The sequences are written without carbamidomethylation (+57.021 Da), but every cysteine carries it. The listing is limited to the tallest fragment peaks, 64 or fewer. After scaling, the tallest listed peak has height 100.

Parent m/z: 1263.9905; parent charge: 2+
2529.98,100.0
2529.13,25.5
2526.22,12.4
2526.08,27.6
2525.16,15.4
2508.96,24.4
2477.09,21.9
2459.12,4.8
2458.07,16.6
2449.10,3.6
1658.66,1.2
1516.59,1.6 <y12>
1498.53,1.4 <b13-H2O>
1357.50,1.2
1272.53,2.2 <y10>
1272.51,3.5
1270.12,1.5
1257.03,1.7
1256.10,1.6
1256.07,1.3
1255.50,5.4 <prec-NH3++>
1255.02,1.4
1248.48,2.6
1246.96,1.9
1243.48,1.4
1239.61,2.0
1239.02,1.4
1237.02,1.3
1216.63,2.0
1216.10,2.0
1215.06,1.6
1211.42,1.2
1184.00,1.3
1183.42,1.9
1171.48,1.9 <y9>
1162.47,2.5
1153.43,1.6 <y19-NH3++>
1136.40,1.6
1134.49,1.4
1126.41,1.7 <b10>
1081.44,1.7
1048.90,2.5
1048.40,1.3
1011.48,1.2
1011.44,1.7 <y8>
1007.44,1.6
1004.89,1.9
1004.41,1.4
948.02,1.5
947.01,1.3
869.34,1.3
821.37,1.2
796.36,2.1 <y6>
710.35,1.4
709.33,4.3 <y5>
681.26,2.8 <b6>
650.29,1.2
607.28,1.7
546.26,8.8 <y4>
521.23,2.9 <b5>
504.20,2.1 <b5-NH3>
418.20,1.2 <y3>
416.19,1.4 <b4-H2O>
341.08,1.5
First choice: GFTQSCSENDETCTNSYQQDR (confidence 90%)
Chemical formula: C98H147N31O44S2
Mass error: +0.2 ppm
Cleavages seen: 11 of 20
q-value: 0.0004
Taxon: Chryseobacterium nematophagum
Observed mass: 2525.966 Da
Residues whose order the peaks leave open: G1-S5, S7-N9, T14-N15, Q19-R21

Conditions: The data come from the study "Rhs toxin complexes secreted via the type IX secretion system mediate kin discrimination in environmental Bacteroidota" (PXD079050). The sample is from Chryseobacterium nematophagum. Sample conditions: material: culture supernatant (secreted proteins); genotype: wild type; time: overnight culture; extract: TCA precipitation. Proteolytic enzyme: trypsin. Spectra were acquired on timsTOF HT.